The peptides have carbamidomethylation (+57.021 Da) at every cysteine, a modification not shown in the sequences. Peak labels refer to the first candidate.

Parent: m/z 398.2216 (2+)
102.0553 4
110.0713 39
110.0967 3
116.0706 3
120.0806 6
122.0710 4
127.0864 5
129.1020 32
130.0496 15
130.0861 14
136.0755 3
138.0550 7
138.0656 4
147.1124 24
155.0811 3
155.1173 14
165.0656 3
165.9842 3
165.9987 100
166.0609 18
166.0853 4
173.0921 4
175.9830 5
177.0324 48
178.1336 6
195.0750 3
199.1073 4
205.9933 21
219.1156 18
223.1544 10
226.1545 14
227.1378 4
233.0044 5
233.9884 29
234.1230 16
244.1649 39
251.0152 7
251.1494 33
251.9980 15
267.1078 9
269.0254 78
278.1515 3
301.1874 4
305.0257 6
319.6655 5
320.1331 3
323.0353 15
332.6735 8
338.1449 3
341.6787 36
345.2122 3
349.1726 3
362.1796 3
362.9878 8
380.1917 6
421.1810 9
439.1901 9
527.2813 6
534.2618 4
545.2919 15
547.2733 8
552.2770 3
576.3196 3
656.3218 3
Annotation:
102.0553  imm. E
110.0713  imm. H
129.1020  y1-H2O
130.0861  y1-NH3
147.1124  y1
223.1544  a2
226.1545  y2-H2O
227.1378  y2-NH3
244.1649  y2
251.1494  b2
320.1331  internal HEA-H2O
332.6735  y6-H2O²⁺
338.1449  internal HEA
341.6787  y6²⁺
345.2122  y3
362.1796  b3-H2O
380.1917  b3
439.1901  internal HEAT
527.2813  y5-H2O
534.2618  b5-H2O
545.2919  y5
552.2770  b5
Likeliest peptide: LHEATPK (very strong, 99%)
Chemical formula: C35H58N10O11
Theoretical neutral mass: 794.4287 Da
Precursor error: -0.0 ppm
Matched intensity: 37%
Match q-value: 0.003
Source protein: Malic enzyme (DASC09_046180, A0AAV5QQU4)
Position in protein: 434-440
Neutral mass: 794.429 Da

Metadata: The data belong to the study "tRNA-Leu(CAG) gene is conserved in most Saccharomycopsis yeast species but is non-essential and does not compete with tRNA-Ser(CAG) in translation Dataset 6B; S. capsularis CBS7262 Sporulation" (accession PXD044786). The biological material was derived from Saccharomycopsis capsularis. Protease used: trypsin. Instrument: Q Exactive, HCD.